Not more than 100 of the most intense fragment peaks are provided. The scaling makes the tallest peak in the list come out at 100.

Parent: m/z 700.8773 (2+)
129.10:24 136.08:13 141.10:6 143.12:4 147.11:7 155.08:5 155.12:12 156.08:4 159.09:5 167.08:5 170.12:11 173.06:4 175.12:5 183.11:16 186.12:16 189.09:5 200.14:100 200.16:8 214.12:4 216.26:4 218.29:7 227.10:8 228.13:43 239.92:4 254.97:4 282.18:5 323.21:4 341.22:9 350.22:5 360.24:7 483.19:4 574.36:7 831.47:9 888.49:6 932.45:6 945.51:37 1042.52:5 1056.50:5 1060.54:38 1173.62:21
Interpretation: NLLDGGEQTLRGK
Est. probability: 99%
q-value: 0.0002
Measured neutral mass: 1399.740 Da
Cleavage: one end was not made by the enzyme
Assignments: 129.10 y1-H2O; 147.11 y1; 173.06 internal DG; 186.12 y2-H2O; 200.14 a2; 228.13 b2; 323.21 b3-H2O; 341.22 b3; 360.24 y3; 574.36 y5; 831.47 y7; 888.49 y8; 945.51 y9; 1042.52 y10-H2O; 1060.54 y10; 1173.62 y11

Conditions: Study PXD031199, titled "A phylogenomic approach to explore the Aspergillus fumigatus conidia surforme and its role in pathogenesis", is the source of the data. Conditions of this sample: material: conidial surface peptides (trypsin shaving); medium: potato dextrose agar. Peptides were generated by digestion with trypsin. Spectra were acquired on Q Exactive HF.